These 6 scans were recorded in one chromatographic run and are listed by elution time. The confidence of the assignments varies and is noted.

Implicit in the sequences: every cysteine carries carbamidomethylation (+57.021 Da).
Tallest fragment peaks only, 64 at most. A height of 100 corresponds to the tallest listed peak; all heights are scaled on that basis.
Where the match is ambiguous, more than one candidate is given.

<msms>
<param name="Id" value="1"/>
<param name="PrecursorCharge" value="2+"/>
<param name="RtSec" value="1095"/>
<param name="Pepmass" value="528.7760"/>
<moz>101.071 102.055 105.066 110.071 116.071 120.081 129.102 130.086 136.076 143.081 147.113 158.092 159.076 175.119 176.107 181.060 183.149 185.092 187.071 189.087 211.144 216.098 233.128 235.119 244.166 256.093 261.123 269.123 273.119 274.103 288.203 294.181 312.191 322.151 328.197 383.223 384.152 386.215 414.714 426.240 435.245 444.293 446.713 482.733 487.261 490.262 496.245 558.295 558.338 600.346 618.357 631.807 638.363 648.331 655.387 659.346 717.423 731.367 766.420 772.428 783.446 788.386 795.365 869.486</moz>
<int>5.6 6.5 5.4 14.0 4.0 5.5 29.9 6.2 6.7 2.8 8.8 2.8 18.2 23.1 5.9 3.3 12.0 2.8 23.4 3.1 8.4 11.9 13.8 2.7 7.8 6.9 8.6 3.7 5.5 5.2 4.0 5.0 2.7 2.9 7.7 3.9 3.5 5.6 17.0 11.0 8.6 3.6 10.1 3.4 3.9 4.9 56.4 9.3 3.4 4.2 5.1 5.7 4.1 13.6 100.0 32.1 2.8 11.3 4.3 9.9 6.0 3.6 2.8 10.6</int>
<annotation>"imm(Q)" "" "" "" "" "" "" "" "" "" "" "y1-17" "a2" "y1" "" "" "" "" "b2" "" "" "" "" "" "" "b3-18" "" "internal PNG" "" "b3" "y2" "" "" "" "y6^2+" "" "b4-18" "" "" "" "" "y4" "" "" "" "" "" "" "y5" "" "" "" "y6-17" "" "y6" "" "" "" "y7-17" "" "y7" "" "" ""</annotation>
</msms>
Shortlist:
1. DASQPNGVLR (prob. 98%)
Modifications: none; Source protein: Proline-rich basic protein 1 (PROB1, E7EW31); Precursor neutral mass: 1055.537 Da

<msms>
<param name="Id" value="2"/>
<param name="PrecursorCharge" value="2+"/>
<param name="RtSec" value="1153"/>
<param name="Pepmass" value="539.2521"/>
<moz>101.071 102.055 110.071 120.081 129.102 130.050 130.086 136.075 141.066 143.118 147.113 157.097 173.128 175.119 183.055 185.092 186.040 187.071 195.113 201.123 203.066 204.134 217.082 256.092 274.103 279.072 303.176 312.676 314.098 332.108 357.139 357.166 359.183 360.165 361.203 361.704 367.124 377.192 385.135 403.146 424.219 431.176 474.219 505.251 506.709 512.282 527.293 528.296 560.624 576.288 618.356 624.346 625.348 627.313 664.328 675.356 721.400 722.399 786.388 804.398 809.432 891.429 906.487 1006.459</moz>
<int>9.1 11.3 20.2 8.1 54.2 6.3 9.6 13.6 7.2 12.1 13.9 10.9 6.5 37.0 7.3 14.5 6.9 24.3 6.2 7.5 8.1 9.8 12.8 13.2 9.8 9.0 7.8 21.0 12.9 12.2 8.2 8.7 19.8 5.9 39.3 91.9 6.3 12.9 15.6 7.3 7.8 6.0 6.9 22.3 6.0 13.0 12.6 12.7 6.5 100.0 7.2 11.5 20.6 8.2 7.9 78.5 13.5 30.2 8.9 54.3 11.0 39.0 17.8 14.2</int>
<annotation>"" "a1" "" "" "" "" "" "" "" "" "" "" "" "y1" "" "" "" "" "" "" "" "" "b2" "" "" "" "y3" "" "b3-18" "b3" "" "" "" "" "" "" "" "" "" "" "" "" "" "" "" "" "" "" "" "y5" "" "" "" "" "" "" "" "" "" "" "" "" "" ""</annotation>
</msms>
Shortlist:
1. ESDIGWSGAR (prob. 50%)
Precursor neutral mass: 1076.490 Da

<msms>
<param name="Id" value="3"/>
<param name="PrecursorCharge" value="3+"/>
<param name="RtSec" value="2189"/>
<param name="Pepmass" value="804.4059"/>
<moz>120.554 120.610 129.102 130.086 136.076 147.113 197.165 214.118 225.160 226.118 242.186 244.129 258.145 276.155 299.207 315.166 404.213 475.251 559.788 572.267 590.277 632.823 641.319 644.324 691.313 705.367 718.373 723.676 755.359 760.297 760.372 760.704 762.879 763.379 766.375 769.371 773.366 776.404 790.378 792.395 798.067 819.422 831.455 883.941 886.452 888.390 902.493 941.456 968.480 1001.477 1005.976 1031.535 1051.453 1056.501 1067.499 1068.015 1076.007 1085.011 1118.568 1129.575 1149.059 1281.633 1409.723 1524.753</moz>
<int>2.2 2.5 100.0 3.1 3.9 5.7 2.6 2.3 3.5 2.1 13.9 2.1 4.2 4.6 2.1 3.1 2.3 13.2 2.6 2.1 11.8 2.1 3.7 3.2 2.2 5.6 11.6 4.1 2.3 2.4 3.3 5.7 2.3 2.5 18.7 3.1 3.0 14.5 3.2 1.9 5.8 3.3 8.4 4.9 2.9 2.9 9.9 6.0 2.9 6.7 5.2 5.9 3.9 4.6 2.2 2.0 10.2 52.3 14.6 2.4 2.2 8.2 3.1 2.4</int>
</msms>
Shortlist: unknown
Precursor neutral mass: 2410.196 Da

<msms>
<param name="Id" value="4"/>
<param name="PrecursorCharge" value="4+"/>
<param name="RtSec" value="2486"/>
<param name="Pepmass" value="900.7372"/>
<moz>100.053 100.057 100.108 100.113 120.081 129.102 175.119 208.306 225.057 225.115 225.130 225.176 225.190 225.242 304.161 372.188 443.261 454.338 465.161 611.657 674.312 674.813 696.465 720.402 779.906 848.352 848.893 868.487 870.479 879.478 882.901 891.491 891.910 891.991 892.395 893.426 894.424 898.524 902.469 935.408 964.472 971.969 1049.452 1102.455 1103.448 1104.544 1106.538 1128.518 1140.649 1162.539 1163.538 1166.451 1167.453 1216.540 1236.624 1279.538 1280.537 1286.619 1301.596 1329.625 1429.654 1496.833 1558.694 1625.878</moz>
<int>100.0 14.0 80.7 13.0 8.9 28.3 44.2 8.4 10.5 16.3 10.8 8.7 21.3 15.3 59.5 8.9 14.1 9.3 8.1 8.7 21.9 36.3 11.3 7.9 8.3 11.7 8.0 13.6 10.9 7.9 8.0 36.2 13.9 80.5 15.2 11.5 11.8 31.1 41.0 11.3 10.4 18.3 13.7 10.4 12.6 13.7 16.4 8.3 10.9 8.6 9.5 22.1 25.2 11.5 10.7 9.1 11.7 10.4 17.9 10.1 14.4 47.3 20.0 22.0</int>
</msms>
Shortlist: no confident match
Precursor neutral mass: 3598.920 Da

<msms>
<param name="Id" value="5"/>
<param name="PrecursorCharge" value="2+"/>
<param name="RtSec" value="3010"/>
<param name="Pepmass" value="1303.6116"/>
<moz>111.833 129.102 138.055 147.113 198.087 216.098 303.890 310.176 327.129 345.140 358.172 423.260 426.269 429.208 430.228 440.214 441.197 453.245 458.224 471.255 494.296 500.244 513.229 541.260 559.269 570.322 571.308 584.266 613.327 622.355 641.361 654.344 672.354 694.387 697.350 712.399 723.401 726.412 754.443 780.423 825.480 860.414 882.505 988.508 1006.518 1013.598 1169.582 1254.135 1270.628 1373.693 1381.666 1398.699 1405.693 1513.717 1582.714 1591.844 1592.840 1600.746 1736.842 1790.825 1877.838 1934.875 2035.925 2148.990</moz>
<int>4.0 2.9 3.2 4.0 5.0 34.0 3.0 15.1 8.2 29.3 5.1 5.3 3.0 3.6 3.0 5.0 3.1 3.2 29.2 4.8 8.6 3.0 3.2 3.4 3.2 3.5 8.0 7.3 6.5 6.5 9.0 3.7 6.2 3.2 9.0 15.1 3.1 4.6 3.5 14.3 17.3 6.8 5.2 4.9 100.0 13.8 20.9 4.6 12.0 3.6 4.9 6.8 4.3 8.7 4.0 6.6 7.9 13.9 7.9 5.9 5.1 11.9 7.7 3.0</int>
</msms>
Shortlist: no reliable match
Precursor neutral mass: 2605.209 Da

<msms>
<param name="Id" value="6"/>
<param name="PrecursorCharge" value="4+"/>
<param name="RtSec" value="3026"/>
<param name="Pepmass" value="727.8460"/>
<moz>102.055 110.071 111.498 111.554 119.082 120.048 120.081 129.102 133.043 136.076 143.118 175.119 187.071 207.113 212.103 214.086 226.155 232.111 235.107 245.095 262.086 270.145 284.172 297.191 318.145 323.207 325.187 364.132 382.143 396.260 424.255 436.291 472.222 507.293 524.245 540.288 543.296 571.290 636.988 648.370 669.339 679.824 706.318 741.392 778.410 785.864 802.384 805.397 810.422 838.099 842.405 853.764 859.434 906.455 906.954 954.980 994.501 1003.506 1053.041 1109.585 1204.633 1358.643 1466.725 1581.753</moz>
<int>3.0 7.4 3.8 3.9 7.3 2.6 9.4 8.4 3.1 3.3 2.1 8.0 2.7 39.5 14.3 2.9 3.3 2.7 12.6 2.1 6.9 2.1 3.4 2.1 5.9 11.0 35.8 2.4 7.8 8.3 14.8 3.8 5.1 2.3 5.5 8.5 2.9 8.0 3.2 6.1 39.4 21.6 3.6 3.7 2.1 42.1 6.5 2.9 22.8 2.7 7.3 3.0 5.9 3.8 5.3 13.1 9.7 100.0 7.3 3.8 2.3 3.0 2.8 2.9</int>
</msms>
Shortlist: unassigned
Precursor neutral mass: 2907.355 Da

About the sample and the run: organism=Homo sapiens. Protease for the digest: trypsin. MS/MS on Q Exactive, fragmentation by HCD.